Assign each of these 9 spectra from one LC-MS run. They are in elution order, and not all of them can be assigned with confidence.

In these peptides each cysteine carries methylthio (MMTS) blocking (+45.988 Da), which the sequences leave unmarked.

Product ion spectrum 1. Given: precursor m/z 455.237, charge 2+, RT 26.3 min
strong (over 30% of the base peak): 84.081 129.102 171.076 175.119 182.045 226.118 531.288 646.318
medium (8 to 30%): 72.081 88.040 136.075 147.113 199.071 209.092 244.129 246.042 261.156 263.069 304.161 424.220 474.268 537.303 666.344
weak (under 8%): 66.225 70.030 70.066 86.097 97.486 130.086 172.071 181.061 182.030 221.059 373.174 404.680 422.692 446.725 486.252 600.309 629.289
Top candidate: DKEIYNK (0.99)
Molecular formula: C40H64N10O14
Share of listed intensity explained: 43%
Residues whose order the peaks leave open: D1-K2
Ion assignments: 147.113 = y1, 261.156 = y2, 424.220 = y3, 537.303 = y4, 666.344 = y5, 244.129 = b2, 373.174 = b3, 486.252 = b4, 129.102 = y1-H2O, 130.086 = y1-NH3, 226.118 = b2-H2O, 88.040 = a1, 446.725 = parent-NH3^2+, 84.081 = immonium K-NH3, 86.097 = immonium L/I, 136.075 = immonium Y

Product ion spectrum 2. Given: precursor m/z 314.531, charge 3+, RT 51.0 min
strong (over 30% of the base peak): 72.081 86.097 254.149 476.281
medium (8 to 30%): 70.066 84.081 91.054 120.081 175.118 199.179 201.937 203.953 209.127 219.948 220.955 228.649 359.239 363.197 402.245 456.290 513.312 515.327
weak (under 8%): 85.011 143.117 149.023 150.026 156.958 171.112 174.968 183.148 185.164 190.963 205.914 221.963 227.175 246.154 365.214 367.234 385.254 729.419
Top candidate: VIVLGEGVR (0.70)
Ion assignments: 175.118 = y1, 729.419 = y7, 365.214 = y7^2+, 185.164 = a2, 72.081 = immonium V, 86.097 = immonium L/I

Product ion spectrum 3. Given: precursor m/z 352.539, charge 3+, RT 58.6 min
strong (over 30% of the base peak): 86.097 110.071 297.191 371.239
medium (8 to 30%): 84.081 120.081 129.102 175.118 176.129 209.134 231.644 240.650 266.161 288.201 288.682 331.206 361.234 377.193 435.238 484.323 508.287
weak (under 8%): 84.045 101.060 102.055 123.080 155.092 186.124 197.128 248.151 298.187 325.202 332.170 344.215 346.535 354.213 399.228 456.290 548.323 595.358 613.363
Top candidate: HKLEIM(ox)LR (0.99)
Molecular formula: C46H82N14O12S
Share of listed intensity explained: 66%
Residues whose order the peaks leave open: H1-K2, L3-E4
Ion assignments: 175.118 = y1, 288.201 = y2, 435.238 = y3, 548.323 = y4, 266.161 = b2, 508.287 = b4, 371.239 = y3-CH4SO, 484.323 = y4-CH4SO, 613.363 = y5-CH4SO, 248.151 = b2-H2O, 361.234 = b3-H2O, 331.206 = parent-CH4SO^3+, 346.535 = parent-H2O^3+, 84.045 = immonium E-H2O, 84.081 = immonium K-NH3, 86.097 = immonium L/I, 102.055 = immonium E, 110.071 = immonium H

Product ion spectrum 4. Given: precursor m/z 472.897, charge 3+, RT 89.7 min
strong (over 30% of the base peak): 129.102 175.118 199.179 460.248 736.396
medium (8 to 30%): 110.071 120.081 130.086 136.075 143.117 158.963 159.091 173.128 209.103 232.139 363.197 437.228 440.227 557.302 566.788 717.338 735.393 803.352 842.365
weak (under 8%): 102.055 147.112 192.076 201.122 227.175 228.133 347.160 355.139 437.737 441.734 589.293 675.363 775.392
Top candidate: EGWIKPCPPSTR (0.90)
Molecular formula: C62H97N17O17S2
Share of listed intensity explained: 35%
Residues whose order the peaks leave open: E1-K5, P6-C7, S10-T11
Ion assignments: 175.118 = y1, 363.197 = y3, 460.248 = y4, 557.302 = y5, 803.352 = y7, 355.139 = b3-H2O, 842.365 = b7-H2O, 102.055 = a1, 159.091 = immonium W

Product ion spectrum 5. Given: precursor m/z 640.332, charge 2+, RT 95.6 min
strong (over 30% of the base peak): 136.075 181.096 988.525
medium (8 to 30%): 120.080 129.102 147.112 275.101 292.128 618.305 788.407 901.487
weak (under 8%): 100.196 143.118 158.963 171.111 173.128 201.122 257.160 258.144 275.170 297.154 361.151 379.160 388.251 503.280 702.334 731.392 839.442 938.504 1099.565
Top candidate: YQSLGLDDLQK (0.99)
Molecular formula: C56H90N14O20
Share of listed intensity explained: 80%
Residues whose order the peaks leave open: Y1-Q2
Ion assignments: 147.112 = y1, 275.170 = y2, 388.251 = y3, 503.280 = y4, 618.305 = y5, 731.392 = y6, 788.407 = y7, 901.487 = y8, 988.525 = y9, 292.128 = b2, 379.160 = b3, 129.102 = y1-H2O, 257.160 = y2-H2O, 258.144 = y2-NH3, 1099.565 = y10-NH3, 275.101 = b2-NH3, 361.151 = b3-H2O, 143.118 = int(LG-CO), 171.111 = int(LG), 173.128 = int(SL-CO), 201.122 = int(SL), 136.075 = immonium Y

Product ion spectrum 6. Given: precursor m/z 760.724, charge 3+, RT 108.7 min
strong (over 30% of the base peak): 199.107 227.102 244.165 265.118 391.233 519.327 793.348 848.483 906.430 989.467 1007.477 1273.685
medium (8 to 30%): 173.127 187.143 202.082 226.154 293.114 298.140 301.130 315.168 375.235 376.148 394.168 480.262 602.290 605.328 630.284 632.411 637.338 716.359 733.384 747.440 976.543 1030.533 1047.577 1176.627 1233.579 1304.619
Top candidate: YETVHYLTPEAQTDIKFPK (0.99)
Molecular formula: C106H158N24O32
Share of listed intensity explained: 88%
Residues whose order the peaks leave open: Y1-E2, V4-H5, P18-K19
Ion assignments: 244.165 = y2, 391.233 = y3, 519.327 = y4, 632.411 = y5, 747.440 = y6, 848.483 = y7, 976.543 = y8, 1047.577 = y9, 1176.627 = y10, 1273.685 = y11, 637.338 = y11^2+, 293.114 = b2, 394.168 = b3, 630.284 = b5, 793.348 = b6, 906.430 = b7, 1007.477 = b8, 1233.579 = b10, 1304.619 = b11, 226.154 = y2-H2O, 480.262 = y8-NH3^2+, 376.148 = b3-H2O, 989.467 = b8-H2O, 265.118 = a2, 602.290 = a5, 199.107 = int(TP), 227.102 = int(PE), 298.140 = int(PEA), 301.130 = int(HY)

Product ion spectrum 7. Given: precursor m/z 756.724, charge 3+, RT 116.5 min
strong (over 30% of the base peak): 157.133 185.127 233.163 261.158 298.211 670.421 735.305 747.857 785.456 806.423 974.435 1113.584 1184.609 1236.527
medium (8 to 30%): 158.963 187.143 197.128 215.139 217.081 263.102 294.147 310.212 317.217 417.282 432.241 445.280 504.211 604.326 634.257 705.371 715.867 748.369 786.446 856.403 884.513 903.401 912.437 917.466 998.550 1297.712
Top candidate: AIIFISEPYQDNKDVIQM(ox)K (0.90)
Molecular formula: C102H162N24O32S
Share of listed intensity explained: 28%
Residues whose order the peaks leave open: A1-I2, I5-E7, P8-Q17, M18-K19
Ion assignments: 294.147 = y2, 747.857 = y12^2+, 912.437 = y15^2+, 185.127 = b2, 298.211 = b3, 445.280 = b4, 715.867 = y12-CH4SO^2+, 157.133 = a2, 417.282 = a4

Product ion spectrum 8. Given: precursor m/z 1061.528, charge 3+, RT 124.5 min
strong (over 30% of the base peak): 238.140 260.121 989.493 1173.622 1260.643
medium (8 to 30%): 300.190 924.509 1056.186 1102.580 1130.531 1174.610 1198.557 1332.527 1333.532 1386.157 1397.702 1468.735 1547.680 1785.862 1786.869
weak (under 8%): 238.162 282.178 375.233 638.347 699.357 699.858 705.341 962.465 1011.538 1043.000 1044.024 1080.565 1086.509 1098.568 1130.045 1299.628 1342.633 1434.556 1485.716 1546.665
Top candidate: VLSLSSSLHSSPNNSGFAHSALGNLSNESLR (0.90)
Molecular formula: C134H216N42O48
Share of listed intensity explained: 51%
Residues whose order the peaks leave open: V1-L2, L4-L8, P12-F17, G23-L25, S26-E28, S29-R31
Ion assignments: 375.233 = y3, 705.341 = y6, 989.493 = y9, 1102.580 = y10, 1173.622 = y11, 1260.643 = y12, 1397.702 = y13, 699.357 = y13^2+, 1468.735 = y14, 1043.000 = y20^2+, 1086.509 = y21^2+, 1130.045 = y22^2+, 1198.557 = y23^2+, 1485.716 = y29^2+, 300.190 = b3, 924.509 = b9, 1011.538 = b10, 1098.568 = b11, 1785.862 = b18, 282.178 = b3-H2O, 1080.565 = b11-H2O, 699.858 = y13^2+ isotope, 1786.869 = b18 isotope

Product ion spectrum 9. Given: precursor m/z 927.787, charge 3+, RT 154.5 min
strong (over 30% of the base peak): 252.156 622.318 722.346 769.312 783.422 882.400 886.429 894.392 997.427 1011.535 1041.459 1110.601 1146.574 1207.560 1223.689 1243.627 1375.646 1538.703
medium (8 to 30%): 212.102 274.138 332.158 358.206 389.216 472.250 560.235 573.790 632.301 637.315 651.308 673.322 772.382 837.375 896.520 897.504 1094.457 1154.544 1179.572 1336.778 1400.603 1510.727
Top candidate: (pyro)-QDLYEHIDPLPAYPPSYDLVNPNK (0.90)
Molecular formula: C129H185N29O40
Share of listed intensity explained: 46%
Residues whose order the peaks leave open: Q1-H6, P9-L10, P11-A12, P15-V20, P22-K24
Ion assignments: 358.206 = y3, 472.250 = y4, 1146.574 = y10, 573.790 = y10^2+, 1243.627 = y11, 622.318 = y11^2+, 769.312 = b6, 882.400 = b7, 997.427 = b8, 1207.560 = b10, 1375.646 = b12, 1538.703 = b13, 212.102 = int(NP), 332.158 = int(PAY), 560.235 = int(PPSYD)

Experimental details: Sample from Saccharomyces cerevisiae. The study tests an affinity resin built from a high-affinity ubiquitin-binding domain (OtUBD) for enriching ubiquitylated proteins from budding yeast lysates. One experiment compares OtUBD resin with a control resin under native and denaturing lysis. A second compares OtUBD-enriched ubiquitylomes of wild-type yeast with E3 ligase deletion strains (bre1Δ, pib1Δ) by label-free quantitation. Sample details: material: whole cell lysate, affinity pulldown eluate; medium: YPD; time: mid-exponential phase. Digestion was done with trypsin. Note that the instrument was Q Exactive.